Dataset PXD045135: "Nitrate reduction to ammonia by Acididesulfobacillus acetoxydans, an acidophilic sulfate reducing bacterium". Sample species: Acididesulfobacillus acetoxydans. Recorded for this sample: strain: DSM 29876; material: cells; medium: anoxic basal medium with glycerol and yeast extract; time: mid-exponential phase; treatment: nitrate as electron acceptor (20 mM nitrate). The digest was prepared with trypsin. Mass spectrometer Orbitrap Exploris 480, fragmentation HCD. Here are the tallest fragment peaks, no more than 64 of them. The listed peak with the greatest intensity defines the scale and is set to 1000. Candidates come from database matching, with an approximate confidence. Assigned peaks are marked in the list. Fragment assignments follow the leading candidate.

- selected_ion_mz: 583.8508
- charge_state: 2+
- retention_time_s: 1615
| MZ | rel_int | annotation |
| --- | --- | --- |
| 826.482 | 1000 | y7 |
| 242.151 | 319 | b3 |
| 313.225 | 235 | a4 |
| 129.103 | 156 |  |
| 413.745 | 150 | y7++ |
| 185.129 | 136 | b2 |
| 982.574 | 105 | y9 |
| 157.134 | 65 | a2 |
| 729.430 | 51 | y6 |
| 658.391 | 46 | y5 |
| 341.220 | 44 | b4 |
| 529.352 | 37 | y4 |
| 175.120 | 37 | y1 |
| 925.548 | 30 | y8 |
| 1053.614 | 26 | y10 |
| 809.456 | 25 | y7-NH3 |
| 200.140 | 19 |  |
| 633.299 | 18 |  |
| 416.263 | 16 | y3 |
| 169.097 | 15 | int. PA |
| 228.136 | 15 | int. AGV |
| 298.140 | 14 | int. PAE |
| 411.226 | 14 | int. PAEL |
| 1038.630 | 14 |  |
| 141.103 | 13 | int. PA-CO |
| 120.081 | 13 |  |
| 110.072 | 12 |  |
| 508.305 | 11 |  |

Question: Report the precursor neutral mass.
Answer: The neutral mass is 1165.687 Da, from (m/z − 1.00728) × 2.

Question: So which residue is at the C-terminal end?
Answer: Arginine, written R.

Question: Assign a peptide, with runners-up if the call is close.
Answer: LAGVPAELLQR, probability 0.99

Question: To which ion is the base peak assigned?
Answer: Ion: y7. m/z: 826.482. Corresponds to the last 7 residues (PAELLQR), charge 1+.